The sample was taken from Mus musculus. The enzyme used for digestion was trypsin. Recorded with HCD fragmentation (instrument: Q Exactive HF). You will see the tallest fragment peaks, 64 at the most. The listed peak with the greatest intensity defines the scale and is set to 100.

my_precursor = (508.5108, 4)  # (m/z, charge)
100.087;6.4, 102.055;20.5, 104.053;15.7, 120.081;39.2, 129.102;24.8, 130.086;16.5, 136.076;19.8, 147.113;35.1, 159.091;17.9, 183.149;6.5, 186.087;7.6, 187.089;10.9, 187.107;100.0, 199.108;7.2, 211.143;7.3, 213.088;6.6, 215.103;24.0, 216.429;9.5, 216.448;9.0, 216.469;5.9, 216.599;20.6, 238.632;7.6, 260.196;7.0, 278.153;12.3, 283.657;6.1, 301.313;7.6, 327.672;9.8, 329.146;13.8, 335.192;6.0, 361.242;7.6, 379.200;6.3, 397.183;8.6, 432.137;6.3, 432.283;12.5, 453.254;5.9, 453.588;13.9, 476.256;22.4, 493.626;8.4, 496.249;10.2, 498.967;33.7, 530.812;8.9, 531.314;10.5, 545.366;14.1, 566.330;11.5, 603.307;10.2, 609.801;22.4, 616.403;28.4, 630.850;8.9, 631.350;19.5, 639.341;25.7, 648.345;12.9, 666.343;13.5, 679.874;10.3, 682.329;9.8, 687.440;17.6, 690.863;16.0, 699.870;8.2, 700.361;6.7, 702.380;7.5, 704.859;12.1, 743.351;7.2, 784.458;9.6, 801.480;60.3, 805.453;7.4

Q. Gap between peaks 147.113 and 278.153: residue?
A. Measured gap 131.040 versus residue mass 131.040: a match to methionine (M).

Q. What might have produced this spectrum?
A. {"EERVWITRAPGMEPTMK": 0.99}

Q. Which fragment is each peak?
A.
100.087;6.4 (?), 102.055;20.5 (a1), 104.053;15.7 (imm M), 120.081;39.2 (?), 129.102;24.8 (y1-H2O), 130.086;16.5 (y1-NH3), 136.076;19.8 (?), 147.113;35.1 (y1), 159.091;17.9 (imm W), 183.149;6.5 (?), 186.087;7.6 (?), 187.089;10.9 (?), 187.107;100.0 (?), 199.108;7.2 (?), 211.143;7.3 (?), 213.088;6.6 (?), 215.103;24.0 (?), 216.429;9.5 (?), 216.448;9.0 (?), 216.469;5.9 (?), 216.599;20.6 (?), 238.632;7.6 (y4²⁺), 260.196;7.0 (?), 278.153;12.3 (y2), 283.657;6.1 (?), 301.313;7.6 (?), 327.672;9.8 (?), 329.146;13.8 (?), 335.192;6.0 (?), 361.242;7.6 (?), 379.200;6.3 (y3), 397.183;8.6 (y7²⁺), 432.137;6.3 (?), 432.283;12.5 (?), 453.254;5.9 (?), 453.588;13.9 (?), 476.256;22.4 (y4), 493.626;8.4 (?), 496.249;10.2 (b4-H2O), 498.967;33.7 (?), 530.812;8.9 (?), 531.314;10.5 (?), 545.366;14.1 (?), 566.330;11.5 (?), 603.307;10.2 (?), 609.801;22.4 (y11²⁺), 616.403;28.4 (?), 630.850;8.9 (?), 631.350;19.5 (?), 639.341;25.7 (b11-H2O²⁺), 648.345;12.9 (b11²⁺), 666.343;13.5 (y12²⁺), 679.874;10.3 (?), 682.329;9.8 (b5-H2O), 687.440;17.6 (?), 690.863;16.0 (?), 699.870;8.2 (?), 700.361;6.7 (?), 702.380;7.5 (?), 704.859;12.1 (b12-H2O²⁺), 743.351;7.2 (?), 784.458;9.6 (?), 801.480;60.3 (?), 805.453;7.4 (?)